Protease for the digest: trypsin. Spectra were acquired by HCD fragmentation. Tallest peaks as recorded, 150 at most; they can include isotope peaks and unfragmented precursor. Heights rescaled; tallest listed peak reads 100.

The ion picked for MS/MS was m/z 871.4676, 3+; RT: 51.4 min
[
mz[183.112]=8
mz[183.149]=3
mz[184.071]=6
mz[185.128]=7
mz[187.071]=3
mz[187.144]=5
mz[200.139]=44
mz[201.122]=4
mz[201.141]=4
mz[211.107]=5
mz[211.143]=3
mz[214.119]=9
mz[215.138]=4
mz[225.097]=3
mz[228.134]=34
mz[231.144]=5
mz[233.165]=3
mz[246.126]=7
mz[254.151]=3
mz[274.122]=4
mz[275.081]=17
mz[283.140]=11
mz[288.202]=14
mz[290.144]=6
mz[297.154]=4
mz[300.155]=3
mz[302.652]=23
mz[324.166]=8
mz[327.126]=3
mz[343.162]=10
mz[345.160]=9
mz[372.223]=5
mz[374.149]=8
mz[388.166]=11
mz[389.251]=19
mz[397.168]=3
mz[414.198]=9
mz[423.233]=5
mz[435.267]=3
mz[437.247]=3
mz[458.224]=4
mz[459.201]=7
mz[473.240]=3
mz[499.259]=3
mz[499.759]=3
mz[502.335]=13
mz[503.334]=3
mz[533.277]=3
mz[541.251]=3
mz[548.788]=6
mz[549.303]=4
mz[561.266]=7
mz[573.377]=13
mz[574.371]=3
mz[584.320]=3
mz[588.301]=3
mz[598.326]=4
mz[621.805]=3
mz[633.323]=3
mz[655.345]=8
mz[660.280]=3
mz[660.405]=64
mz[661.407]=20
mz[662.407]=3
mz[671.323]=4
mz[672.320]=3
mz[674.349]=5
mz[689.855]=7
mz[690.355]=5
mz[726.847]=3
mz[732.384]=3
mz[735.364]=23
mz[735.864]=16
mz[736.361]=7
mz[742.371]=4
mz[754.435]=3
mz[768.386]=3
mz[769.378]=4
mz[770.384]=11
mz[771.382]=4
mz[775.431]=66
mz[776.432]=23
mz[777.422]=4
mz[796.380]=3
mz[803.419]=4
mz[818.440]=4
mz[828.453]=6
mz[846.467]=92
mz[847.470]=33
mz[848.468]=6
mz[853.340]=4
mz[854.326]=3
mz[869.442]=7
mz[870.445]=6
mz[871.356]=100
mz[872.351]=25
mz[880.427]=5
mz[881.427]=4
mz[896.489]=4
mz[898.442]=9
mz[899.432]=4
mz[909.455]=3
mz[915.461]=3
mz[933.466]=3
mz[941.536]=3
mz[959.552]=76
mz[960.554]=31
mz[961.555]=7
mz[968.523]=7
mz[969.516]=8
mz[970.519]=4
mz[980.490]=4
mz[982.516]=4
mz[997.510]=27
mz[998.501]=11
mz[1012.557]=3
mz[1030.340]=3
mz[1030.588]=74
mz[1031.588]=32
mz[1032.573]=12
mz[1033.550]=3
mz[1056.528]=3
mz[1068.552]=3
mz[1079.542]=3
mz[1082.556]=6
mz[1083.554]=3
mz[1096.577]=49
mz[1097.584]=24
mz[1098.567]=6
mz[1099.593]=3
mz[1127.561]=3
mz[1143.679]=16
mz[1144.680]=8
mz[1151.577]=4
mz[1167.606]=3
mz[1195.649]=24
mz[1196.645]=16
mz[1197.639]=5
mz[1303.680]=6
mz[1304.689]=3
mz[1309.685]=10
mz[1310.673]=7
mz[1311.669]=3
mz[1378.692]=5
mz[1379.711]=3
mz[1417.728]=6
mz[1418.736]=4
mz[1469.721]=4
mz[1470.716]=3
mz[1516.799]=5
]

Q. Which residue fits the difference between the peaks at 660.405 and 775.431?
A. They sit 115.026 apart, and that matches aspartate (D) (residue mass 115.027).

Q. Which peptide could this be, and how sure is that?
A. {"NLDAFISHVVVNC(cam)LALADSAITLR": "confident"}

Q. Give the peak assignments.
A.
mz,ion
183.112,internal IS-18
185.128,internal LA
187.071,internal DA
187.144,internal IT-28
200.139,a2
201.122,internal IS
201.141,a2 13C
211.107,b2-17
214.119,internal VN
215.138,internal IT
225.097,internal SH
228.134,b2
246.126,internal C(cam)L-28
274.122,internal C(cam)L
275.081,internal NC(cam)
288.202,y2
300.155,internal LDA
324.166,internal SHV
343.162,b3
345.160,internal C(cam)LA
372.223,y3-17
374.149,internal VNC(cam)
388.166,internal NC(cam)L
389.251,y3
397.168,b4-17
414.198,b4
423.233,internal SHVV
437.247,internal ISHV
459.201,internal NC(cam)LA
499.259,b9^2
499.759,b9^2 13C
502.335,y4
503.334,y4 13C
548.788,b10^2
561.266,b5
573.377,y5
598.326,b11^2
655.345,b12^2
660.405,y6
661.407,y6 13C
662.407,y6 13C2
674.349,b6
726.847,b13-17^2
735.364,b13^2
735.864,b13^2 13C
736.361,b13^2 13C2
775.431,y7
776.432,y7 13C
828.453,y8-18
846.467,y8
847.470,y8 13C
848.468,y8 13C2
870.445,a8
880.427,b8-18
881.427,b8-18 13C
898.442,b8
941.536,y9-18
959.552,y9
960.554,y9 13C
961.555,y9 13C2
969.516,a9
970.519,a9 13C
980.490,b9-17
997.510,b9
1030.588,y10
1031.588,y10 13C
1079.542,b10-17
1096.577,b10
1097.584,b10 13C
1143.679,y11
1144.680,y11 13C
1195.649,b11
1196.645,b11 13C
1197.639,b11 13C2
1309.685,b12
1469.721,b13
1470.716,b13 13C

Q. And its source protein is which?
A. Rab protein geranylgeranyltransferase component (EmuJ_000522400, A0A068Y0F8), residues 332 to 355.

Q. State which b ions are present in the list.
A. b2, b3, b4, b5, b6, b8, b9, b10, b11, b12 and b13.

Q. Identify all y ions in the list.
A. y2, y3, y4, y5, y6, y7, y8, y9, y10 and y11.